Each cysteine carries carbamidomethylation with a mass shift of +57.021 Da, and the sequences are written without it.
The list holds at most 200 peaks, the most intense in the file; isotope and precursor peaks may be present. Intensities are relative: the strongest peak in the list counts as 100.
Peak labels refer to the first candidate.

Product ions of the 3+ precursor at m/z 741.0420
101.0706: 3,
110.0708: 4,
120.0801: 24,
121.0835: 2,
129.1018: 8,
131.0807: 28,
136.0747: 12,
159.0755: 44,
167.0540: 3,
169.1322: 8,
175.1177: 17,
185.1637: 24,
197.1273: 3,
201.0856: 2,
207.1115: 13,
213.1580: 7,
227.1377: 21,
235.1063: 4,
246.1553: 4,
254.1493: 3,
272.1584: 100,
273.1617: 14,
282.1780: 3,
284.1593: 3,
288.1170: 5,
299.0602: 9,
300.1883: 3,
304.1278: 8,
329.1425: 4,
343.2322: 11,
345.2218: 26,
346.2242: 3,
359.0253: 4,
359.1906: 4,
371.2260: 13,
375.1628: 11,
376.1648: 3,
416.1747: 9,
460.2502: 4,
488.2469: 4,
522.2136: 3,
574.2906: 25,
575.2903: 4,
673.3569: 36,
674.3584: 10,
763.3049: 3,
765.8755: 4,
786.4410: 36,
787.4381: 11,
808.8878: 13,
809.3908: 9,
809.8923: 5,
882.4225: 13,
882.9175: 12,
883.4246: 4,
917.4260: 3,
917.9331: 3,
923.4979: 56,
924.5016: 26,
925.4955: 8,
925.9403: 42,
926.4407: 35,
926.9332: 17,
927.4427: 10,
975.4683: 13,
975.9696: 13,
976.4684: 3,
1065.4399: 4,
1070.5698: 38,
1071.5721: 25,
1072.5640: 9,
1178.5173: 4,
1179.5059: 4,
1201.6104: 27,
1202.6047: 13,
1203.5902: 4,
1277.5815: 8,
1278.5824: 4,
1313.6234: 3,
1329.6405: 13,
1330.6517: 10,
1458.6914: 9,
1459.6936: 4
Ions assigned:
- 272.1584: b3
- 923.4979: y8
- 159.0755: b2
- 925.9403: y16++
- 1070.5698: y9
- 673.3569: y6
- 786.4410: y7
- 926.4407: y16++ isotope
- 131.0807: a2
- 1201.6104: y10
- 345.2218: y3
- 924.5016: y8 isotope
- 1071.5721: y9 isotope
- 574.2906: y5
- 120.0801: immonium F
- 185.1637: internal LV-CO
- 175.1177: y1
- 273.1617: b3 isotope
- 882.4225: y15++
- 808.8878: y14++
- 975.4683: y17++
- 371.2260: b4
- 207.1115: internal SF-CO
- 1202.6047: y10 isotope
- 975.9696: y17++ isotope
- 882.9175: y15++ isotope
- 343.2322: a4
- 787.4381: y7 isotope
- 674.3584: y6 isotope
- 416.1747: internal MFH
- 809.3908: y14++ isotope
- 213.1580: internal LV
- 288.1170: internal SAE
- 809.8923: y14++ 2nd isotope
- 246.1553: y2
- 460.2502: y4
- 235.1063: internal SF
- 575.2903: y5 isotope
- 883.4246: y15++ 2nd isotope
- 329.1425: internal AEQ
- 110.0708: immonium H
- 765.8755: b14-H2O++
- 346.2242: y3 isotope
- 917.9331: y16-NH3++ isotope
- 917.4260: y16-NH3++
- 101.0706: immonium Q
- 976.4684: y17++ 2nd isotope
- 300.1883: internal LVS
- 282.1780: internal LVS-H2O
- 254.1493: b3-H2O
- 201.0856: internal AE
- 121.0835: immonium F isotope
Possible identities:
* SALVSFSAEQMFHLVNDVAR, high
Backbone bonds with an ion: 15 of 19
Source protein: Ribosome association toxin RatA (ratA, P0C6Q0)
Organism: Vibrio cholerae
Precursor neutral mass: 2220.104 Da

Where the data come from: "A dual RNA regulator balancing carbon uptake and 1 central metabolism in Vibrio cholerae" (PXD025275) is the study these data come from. Origin (species): Vibrio cholerae O1 biovar El Tor str. N16961. Recorded for this sample: material: cell lysate immunoprecipitate; genotype: wild type with empty vector control; treatment: anti-FLAG pull-down; medium: LB; time: mid-log phase. Digestion of the proteins employed trypsin. Mass spectrometer Q Exactive Plus, fragmentation HCD.